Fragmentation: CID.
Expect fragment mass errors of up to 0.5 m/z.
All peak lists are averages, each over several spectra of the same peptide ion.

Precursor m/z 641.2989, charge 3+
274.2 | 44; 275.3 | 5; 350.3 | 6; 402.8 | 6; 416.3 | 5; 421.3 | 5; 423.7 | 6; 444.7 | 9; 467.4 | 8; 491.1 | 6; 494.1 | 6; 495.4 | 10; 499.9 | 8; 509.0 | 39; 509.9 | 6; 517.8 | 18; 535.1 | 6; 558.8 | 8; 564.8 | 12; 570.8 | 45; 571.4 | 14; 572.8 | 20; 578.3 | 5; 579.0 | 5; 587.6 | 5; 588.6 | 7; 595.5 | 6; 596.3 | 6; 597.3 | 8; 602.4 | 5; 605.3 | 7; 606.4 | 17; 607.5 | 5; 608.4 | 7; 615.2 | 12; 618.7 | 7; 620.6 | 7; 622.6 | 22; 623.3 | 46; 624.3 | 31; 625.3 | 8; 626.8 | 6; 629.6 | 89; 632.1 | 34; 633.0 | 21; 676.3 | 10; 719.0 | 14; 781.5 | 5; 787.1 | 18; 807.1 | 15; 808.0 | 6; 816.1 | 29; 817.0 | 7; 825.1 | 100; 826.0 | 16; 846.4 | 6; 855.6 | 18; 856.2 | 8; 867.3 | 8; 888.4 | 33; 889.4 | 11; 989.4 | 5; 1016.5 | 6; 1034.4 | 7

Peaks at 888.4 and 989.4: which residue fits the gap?
Subtraction gives 101.0, which matches the residue mass of threonine (T) (101.0).

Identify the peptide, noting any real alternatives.
VLHAQC[+57.0215]HSTPDSAEDVR
Estimated confidence: 0.99
Other candidates: none in contention

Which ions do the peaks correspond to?
274.2	y2
350.3	b3
421.3	b4
423.7	b7(2+)
444.7	y8(2+)
467.4	b8(2+)
495.4	y9(2+)
509.0	b9-H2O(2+)
517.8	b9(2+)
570.8	y15(3+)
571.4	y5-H2O
676.3	y6
787.1	y14(2+)
816.1	b15-H2O(2+)
825.1	b15(2+)
846.4	b7
855.6	y15(2+)
888.4	y8
889.4	y8 13C
989.4	y9
1016.5	b9-H2O
1034.4	b9

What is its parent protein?
Alpha-2-HS-glycoprotein (Ahsg, P24090), residues 127 to 143.

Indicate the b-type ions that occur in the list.
b3, b4, b7, b8, b9 and b15.

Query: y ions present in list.
y2, y6, y8, y9, y14 and y15.